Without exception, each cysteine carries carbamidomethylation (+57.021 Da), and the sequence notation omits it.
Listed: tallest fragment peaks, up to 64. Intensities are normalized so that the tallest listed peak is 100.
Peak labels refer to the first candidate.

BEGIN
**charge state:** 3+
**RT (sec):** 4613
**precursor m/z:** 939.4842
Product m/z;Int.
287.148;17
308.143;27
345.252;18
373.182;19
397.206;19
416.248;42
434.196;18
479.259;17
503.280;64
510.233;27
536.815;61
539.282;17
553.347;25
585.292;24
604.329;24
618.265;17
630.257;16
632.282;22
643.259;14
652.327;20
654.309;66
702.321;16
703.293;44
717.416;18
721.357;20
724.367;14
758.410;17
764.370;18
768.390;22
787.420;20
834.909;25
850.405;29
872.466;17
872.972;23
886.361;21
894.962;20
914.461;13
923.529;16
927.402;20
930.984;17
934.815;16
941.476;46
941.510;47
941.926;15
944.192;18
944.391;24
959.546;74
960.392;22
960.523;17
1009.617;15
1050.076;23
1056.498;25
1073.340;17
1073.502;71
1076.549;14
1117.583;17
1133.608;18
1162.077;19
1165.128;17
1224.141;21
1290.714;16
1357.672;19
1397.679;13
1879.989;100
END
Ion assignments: 416.248 [y4]; 503.280 [y5]; 604.329 [y6]; 717.416 [y7]; 959.546 [y9]; 536.815 [y10^2]; 872.466 [y17^2]; 1050.076 [y20^2]; 1073.502 [b10]; 1056.498 [b10-NH3]; 872.972 [y17^2+i]
Likeliest peptide: NSAVTNMNQIPASSIESIEIITSPTAK
Match confidence: high, 90%
Alternative assignments: n/a
PTMs: none
Bonds covered: 8 of 26
Protein match: TonB-dependent receptor (Fjoh_4726, A5FAN6)
Position in protein: 182-208
Species: Flavobacterium johnsoniae
Precursor neutral mass: 2815.431 Da
Order not shown by the fragments: N1-M7, N8-I10, P11-S17, E19-I20, P24-K27

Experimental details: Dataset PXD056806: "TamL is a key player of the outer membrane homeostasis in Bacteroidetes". The sample was sourced from Flavobacterium johnsoniae. The proteins underwent trypsin digestion. MS/MS acquired on timsTOF Pro.